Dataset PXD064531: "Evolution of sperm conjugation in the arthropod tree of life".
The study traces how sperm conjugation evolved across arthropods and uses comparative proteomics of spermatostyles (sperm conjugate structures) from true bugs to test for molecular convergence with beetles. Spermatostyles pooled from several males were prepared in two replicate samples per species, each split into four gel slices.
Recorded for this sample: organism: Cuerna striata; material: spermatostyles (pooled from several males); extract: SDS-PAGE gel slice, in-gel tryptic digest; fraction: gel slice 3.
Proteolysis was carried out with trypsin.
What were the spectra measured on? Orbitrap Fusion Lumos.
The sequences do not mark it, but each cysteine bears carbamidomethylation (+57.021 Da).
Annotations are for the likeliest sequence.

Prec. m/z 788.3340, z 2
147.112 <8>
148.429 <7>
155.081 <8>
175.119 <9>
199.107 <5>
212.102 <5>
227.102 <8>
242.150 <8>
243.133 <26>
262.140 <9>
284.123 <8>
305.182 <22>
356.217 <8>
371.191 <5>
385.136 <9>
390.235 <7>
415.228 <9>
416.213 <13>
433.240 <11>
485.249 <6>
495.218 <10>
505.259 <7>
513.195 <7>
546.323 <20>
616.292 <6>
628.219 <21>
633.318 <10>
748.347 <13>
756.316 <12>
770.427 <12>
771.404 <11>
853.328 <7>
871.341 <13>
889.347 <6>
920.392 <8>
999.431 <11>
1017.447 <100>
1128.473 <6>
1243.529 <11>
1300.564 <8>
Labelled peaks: y1 at 147.112; int. GP at 155.081; int. PE-CO at 199.107; b3-CH4SO at 212.102; int. PE at 227.102; y2 at 262.140; int. GPE at 284.123; int. PGDD at 385.136; y3 at 390.235; b6-CH4SO at 495.218; y4 at 505.259; int. PGDDQ at 513.195; y5-NH3 at 616.292; int. PGDDQD at 628.219; y5 at 633.318; y6 at 748.347; y8 at 920.392; y9-H2O at 999.431; y9 at 1017.447; y10-H2O at 1128.473; y11 at 1243.529; y12 at 1300.564
What it could be:
* AGM[Oxidation]GPEPGDDQDKDK, probability 0.99
PTMs: oxidation on M3
Molecular formula: C62H98N18O28S
Mass error: +1.0 ppm
Intensity explained: 58%
Cleavages seen: 10 of 14
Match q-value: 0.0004
From protein: Cytosol aminopeptidase domain-containing protein (g.27273, A0A1B6GLC1)
Position in protein: 8-22
Specificity: one end was not made by the enzyme
Stretches of unproven order: A1-M3, P5-E6, G8-D9